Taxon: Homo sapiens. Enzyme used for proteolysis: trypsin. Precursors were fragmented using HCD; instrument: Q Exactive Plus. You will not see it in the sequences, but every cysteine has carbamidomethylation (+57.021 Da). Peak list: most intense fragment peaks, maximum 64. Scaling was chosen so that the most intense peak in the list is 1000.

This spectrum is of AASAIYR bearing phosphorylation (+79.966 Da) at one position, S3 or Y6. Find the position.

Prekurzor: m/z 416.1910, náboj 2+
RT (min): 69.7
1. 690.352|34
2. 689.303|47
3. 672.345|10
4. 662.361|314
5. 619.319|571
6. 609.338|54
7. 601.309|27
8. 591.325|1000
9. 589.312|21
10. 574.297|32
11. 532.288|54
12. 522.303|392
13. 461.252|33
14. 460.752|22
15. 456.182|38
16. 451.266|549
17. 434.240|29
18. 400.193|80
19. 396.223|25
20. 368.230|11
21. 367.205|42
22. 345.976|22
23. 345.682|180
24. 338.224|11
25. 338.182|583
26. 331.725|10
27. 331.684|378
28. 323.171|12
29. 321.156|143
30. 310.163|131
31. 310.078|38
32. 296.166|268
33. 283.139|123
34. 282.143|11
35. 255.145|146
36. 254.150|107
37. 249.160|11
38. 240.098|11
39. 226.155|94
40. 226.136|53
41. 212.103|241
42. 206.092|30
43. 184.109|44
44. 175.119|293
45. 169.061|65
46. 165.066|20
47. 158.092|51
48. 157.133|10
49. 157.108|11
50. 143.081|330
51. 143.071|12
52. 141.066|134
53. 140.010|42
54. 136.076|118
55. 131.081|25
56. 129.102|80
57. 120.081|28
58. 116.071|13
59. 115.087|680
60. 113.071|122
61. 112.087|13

The assignment to S3 agrees with y2 at 338.182, y3 at 451.266 and y4 at 522.303, while the assignment to Y6 does not. It sits on S3: AAS(ph)AIYR.

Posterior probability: 0.99
Annotated peaks:
175.119  y1
338.182  y2
451.266  y3
522.303  y4
689.303  y5
143.081  b2
310.078  b3
157.108  y1-H2O
158.092  y1-NH3
321.156  y2-NH3
434.240  y3-NH3
591.325  y5-H3PO4
296.166  y5-H3PO4++
662.361  y6-H3PO4
331.684  y6-H3PO4++
212.103  b3-H3PO4
283.139  b4-H3PO4
396.223  b5-H3PO4
115.087  a2
367.205  precursor-H3PO4++
112.087  imm(R-NH3)
136.076  imm(Y)